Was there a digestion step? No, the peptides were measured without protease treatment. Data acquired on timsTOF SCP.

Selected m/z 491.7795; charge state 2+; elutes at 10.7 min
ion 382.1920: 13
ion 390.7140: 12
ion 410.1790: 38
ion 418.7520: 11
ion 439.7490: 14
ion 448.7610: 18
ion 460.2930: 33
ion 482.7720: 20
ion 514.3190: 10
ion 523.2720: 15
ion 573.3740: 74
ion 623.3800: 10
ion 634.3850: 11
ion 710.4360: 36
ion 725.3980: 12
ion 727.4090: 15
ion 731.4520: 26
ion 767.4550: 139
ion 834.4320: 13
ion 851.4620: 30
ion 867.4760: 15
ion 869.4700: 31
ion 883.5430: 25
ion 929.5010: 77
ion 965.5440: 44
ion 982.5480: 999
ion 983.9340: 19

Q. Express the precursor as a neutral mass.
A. 981.544 Da, where the mass equals 2 times (m/z − 1.00728).

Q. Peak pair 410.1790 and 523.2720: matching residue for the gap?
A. The residue matching the gap of 113.0930 is leucine or isoleucine (L/I), residue mass 113.0841.

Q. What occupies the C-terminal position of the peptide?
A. Leucine or isoleucine [L/I].

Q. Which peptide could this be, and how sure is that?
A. SQGHLTRAI
Certainty: 99%

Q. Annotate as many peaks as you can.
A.
382.19  b7-NH3^2+
390.71  b7^2+
410.18  b4
439.75  y8-NH3^2+
460.29  y4
482.77  prec-H2O^2+
523.27  b5
573.37  y5
710.44  y6
767.46  y7
834.43  b8-NH3
851.46  b8
982.55  prec

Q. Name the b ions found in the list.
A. b4, b5, b7 and b8.

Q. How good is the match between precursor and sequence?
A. m/z (calc) = 491.7751; error = +9.0 ppm.